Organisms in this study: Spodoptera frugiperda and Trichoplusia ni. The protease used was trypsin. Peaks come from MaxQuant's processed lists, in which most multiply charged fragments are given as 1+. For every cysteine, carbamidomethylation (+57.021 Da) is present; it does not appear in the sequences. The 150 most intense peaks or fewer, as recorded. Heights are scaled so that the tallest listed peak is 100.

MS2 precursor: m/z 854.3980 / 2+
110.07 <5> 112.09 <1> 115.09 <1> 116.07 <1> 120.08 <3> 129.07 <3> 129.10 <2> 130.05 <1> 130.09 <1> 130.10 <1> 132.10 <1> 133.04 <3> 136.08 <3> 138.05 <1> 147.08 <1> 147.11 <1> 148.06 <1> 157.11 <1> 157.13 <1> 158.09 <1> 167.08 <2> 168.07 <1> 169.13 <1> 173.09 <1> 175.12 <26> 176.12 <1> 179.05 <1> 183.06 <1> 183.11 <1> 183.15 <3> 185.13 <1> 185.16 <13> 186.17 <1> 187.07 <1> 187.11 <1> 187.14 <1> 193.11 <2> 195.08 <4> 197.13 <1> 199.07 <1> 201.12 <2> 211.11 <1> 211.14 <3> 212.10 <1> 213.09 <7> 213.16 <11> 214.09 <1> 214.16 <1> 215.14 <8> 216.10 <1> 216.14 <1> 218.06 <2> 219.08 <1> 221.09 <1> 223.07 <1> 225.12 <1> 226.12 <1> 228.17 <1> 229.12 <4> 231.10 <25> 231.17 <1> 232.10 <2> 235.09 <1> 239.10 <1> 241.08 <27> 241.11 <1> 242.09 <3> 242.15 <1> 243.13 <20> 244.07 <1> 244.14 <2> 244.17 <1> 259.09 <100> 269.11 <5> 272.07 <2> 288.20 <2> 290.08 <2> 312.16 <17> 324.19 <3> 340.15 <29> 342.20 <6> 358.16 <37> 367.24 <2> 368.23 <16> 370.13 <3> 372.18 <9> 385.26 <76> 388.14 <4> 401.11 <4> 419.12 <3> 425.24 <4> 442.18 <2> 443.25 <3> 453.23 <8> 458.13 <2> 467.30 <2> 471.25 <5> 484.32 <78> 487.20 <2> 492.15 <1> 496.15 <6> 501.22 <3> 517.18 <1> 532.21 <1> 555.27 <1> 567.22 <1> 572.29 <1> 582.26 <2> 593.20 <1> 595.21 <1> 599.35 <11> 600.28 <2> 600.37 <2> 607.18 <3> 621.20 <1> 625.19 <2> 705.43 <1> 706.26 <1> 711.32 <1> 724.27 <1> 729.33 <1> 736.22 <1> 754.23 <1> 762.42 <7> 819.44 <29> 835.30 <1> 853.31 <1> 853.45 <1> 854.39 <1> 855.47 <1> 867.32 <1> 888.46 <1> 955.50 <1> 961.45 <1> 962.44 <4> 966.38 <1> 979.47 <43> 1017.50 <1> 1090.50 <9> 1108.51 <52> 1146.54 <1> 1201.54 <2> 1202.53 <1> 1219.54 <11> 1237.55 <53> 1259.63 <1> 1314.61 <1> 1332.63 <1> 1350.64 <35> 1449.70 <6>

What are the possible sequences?
1) EEVLEECGYDVPLR: confident, 99%

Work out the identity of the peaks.
y1 175.12, y2 288.20, y3 385.26, y4 484.32, y5 599.35, y6 762.42, y7 819.44, y8 979.47, y9 1108.51, y10 1237.55, y11 1350.64, y12 1449.70, b2 259.09, b3 358.16, b4 471.25, b5 600.28, b6 729.33, y1-H2O 157.11, y1-NH3 158.09, y3-H2O 367.24, y3-NH3 368.23, y4-NH3 467.30, y8-H2O 961.45, y8-NH3 962.44, y9-H2O 1090.50, y10-H2O 1219.54, y11-H2O 1332.63, b2-H2O 241.08, b3-H2O 340.15, b4-H2O 453.23, b6-H2O 711.32, a2 231.10, a4 443.25, a5 572.29, int(VP-CO) 169.13, int(PL-CO) 183.15, int(VL-CO) 185.16, int(VP) 197.13, int(EV-CO) 201.12, int(EV-H2O) 211.11, int(PL) 211.14, int(VL) 213.16, int(LE-CO) 215.14, int(CG) 218.06, int(GY) 221.09, int(LE-H2O) 225.12, int(EV) 229.12, int(LE) 243.13, int(EC-H2O) 272.07, int(EC) 290.08, int(DVP) 312.16, int(EVL-H2O) 324.19, int(EVL) 342.20, int(LEE) 372.18, int(EEC-H2O) 401.11, int(EEC) 419.12, int(DVPL) 425.24, int(CGYD) 496.15, int(LEEC) 532.21, immonium R-NH3 112.09, immonium C(cam) 133.04, immonium Y 136.08, y1 M+1 176.12, int(VL-CO) M+1 186.17, int(VL) M+1 214.16, int(LE-CO) M+1 216.14, a2 M+1 232.10, b2-H2O M+1 242.09, int(LE) M+1 244.14

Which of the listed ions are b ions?
b2, b3, b4, b5 and b6.

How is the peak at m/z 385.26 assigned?
The identity of the m/z 385.26 peak is y3: the last 3 residues (PLR), charge 1+.

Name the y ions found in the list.
y1, y2, y3, y4, y5, y6, y7, y8, y9, y10, y11 and y12.